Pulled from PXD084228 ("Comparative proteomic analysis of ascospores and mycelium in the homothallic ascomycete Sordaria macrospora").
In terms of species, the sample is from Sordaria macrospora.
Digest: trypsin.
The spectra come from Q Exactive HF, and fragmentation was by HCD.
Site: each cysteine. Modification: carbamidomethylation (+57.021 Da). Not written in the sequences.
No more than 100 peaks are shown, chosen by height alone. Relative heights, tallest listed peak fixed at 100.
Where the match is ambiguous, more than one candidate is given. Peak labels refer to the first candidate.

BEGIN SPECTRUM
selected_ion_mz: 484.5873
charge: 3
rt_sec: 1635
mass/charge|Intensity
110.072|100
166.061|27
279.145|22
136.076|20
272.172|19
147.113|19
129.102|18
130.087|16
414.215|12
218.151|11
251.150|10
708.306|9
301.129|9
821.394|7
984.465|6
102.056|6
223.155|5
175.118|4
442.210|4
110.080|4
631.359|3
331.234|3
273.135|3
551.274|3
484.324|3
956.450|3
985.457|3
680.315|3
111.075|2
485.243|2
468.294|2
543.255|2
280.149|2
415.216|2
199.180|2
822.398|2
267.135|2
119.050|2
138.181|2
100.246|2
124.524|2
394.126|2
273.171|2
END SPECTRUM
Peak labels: 147.113 [y1 +K] | 218.151 [y2 +A] | 331.234 [y3 +L] | 468.294 [y4 +H] | 631.359 [y5 +Y] | 166.061 [b1 +(fo)-H] | 279.145 [b2 +L] | 442.210 [b3 +Y] | 708.306 [b5 +HE] | 821.394 [b6 +L] | 984.465 [b7 +Y] | 129.102 [y1-H2O] | 130.087 [y1-NH3] | 251.150 [a2] | 414.215 [a3] | 680.315 [a5] | 273.135 [int YH-CO] | 301.129 [int YH] | 543.255 [int LYHE] | 102.056 [imm(E)] | 110.072 [imm(H)] | 136.076 [imm(Y)] | 111.075 [imm(H) isotope] | 280.149 [b2 isotope] | 415.216 [a3 isotope] | 822.398 [b6 isotope]
Peptide call: (fo)-HLYHELYHLAK, probability 0.80
Precursor neutral mass: 1450.740 Da